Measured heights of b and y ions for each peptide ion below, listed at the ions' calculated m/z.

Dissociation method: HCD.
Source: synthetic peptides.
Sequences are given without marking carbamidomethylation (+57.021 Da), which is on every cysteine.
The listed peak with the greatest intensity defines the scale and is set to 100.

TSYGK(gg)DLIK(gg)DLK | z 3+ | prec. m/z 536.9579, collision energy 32
147.1128,27 (y1)
189.0870,43 (b2)
260.1969,66 (y2)
352.1503,1 (b3)
365.7265,3 (y5(2+))
375.2238,29 (y3)
383.6719,1 (b6(2+))
422.2686,2 (y6(2+))
600.8510,26 (y8(2+))
617.3617,100 (y4)
629.3617,34 (y9(2+))
651.3097,3 (b5)
710.8934,46 (y10(2+))
730.4457,49 (y5)
754.4094,14 (y11(2+))
766.3366,7 (b6)
843.5298,21 (y6)
879.4207,10 (b7)
958.5568,40 (y7)
992.5048,3 (b8)
1200.6947,3 (y8)
1257.7162,6 (y9)

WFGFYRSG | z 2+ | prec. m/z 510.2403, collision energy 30
319.1725,3 (y3)
334.1550,5 (b2)
391.1765,3 (b3)
482.2358,11 (y4)
629.3042,16 (y5)
686.3256,100 (y6)
833.3940,44 (y7)

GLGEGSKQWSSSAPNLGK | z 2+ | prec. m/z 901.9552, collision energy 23
147.1128,6 (y1)
171.1128,4 (b2)
204.1343,20 (y2)
317.2183,14 (y3)
357.1768,4 (b4)
431.2613,5 (y4)
501.2303,5 (b6)
528.3140,100 (y5)
599.3511,20 (y6)
629.3253,22 (b7)
651.8437,13 (y12(2+))
686.3832,12 (y7)
695.3597,6 (y13(2+))
723.8704,52 (y14(2+))
743.8497,12 (b15(2+))
757.3839,34 (b8)
773.4152,21 (y8)
788.3917,18 (y15(2+))
800.3917,32 (b16(2+))
816.9025,89 (y16(2+))
828.9025,11 (b17(2+))
860.4472,42 (y9)
873.4445,8 (y17(2+))
943.4632,30 (b9)
1030.4952,18 (b10)
1046.5265,48 (y10)
1117.5272,10 (b11)
1174.5851,49 (y11)
1204.5593,17 (b12)
1275.5964,83 (b13)
1302.6801,12 (y12)
1389.7122,4 (y13)
1446.7335,9 (y14)
1486.6921,9 (b15)
1599.7761,19 (b16)
1656.7976,7 (b17)

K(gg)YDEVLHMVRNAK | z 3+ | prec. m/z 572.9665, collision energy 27
136.0744,5 (Y immonium)
147.1128,11 (y1)
406.2085,9 (b2)
428.2345,19 (y7(2+))
484.7766,13 (y8(2+))
488.2939,5 (y4)
500.2484,13 (b7(2+))
521.2354,6 (b3)
534.3108,12 (y9(2+))
587.3624,13 (y5)
598.8320,23 (y10(2+))
650.2780,4 (b4)
656.3455,100 (y11(2+))
718.4028,30 (y6)
737.8772,87 (y12(2+))
749.3464,14 (b5)
750.3748,5 (b11(2+))
785.8934,5 (b12(2+))
855.4618,25 (y7)
862.4305,12 (b6)
968.5458,5 (y8)

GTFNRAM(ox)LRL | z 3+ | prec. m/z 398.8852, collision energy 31
132.1019,10 (y1)
159.0764,23 (b2)
288.2030,8 (y2)
388.2340,10 (y6(2+))
401.2871,8 (y3)
445.2555,67 (y7(2+))
518.7897,100 (y8(2+))
548.3225,4 (y4)
619.3596,8 (y5)

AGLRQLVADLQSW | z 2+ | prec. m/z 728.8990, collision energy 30
205.0972,47 (y1)
242.1499,16 (b3)
292.1292,94 (y2)
369.7347,9 (b7(2+))
398.2510,4 (b4)
405.2532,4 (b8(2+))
420.1878,11 (y3)
462.7667,48 (b9(2+))
519.3087,8 (b10(2+))
526.3096,3 (b5)
583.3380,7 (b11(2+))
626.8541,17 (b12(2+))
639.3937,22 (b6)
719.3359,2 (y6)
738.4621,56 (b7)
809.4992,32 (b8)
924.5261,100 (b9)
1037.6102,60 (b10)
1165.6688,75 (b11)
1252.7008,13 (b12)

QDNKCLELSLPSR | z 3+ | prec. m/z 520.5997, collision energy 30
175.1190,12 (y1)
180.1055,8 (y3(2+))
236.6475,3 (y4(2+))
244.0928,3 (b2)
262.1510,4 (y2)
336.7056,2 (y6(2+))
359.2037,83 (y3)
444.6976,4 (b7(2+))
472.2878,26 (y4)
486.2307,5 (b4)
559.3198,100 (y5)
646.2614,4 (b5)
672.4039,57 (y6)
759.3454,7 (b6)
801.4465,16 (y7)
888.3880,9 (b7)
914.5306,2 (y8)

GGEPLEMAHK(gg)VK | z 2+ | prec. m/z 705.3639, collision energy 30
115.0502,4 (b2)
147.1128,7 (y1)
244.0928,5 (b3)
246.1812,3 (y2)
341.1456,4 (b4)
454.2296,4 (b5)
478.7527,3 (y7(2+))
488.3191,8 (y3)
535.2948,3 (y8(2+))
583.2722,6 (b6)
583.8212,100 (y9(2+))
625.3780,12 (y4)
632.3112,1 (b11(2+))
648.3425,5 (y10(2+))
676.8532,4 (y11(2+))
696.4152,14 (y5)
714.3127,1 (b7)
785.3498,2 (b8)
827.4556,20 (y6)
922.4088,3 (b9)
956.4982,22 (y7)
1069.5823,9 (y8)
1164.5466,3 (b10)
1166.6350,15 (y9)
1263.6150,4 (b11)